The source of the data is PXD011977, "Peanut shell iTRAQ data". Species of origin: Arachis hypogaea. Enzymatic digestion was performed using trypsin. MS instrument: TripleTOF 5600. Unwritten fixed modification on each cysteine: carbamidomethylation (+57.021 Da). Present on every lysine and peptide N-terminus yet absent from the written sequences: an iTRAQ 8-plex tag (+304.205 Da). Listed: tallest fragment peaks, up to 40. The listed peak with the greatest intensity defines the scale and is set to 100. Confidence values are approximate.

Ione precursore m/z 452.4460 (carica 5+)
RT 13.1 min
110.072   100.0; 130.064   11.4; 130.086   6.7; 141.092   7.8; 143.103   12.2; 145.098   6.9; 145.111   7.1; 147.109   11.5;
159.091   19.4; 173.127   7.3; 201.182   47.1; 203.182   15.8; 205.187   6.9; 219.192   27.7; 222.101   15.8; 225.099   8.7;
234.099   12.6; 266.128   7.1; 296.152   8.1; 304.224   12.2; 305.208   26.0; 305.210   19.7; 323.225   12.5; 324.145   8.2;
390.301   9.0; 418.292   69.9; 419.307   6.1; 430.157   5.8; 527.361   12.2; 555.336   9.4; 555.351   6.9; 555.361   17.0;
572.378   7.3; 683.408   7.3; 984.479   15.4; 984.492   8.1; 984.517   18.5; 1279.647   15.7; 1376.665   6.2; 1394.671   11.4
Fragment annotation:
b1+ +L: 418.29
b2+ +H: 555.35
b3+ +Q: 683.41
b6+ +GED: 984.49
b9+ +WHS: 1394.67
b9-H2O+: 1376.67
a1+: 390.30
a2+: 527.36
internal-HS: 225.10
internal-WH: 324.15
Imm-H: 110.07
Imm-W: 159.09
intact tag: 305.21
Top hit: LHQGEDWHSIGGSVK
Posterior probability: 90%
PTMs: only the fixed ones
Precursor error: -5.7 ppm
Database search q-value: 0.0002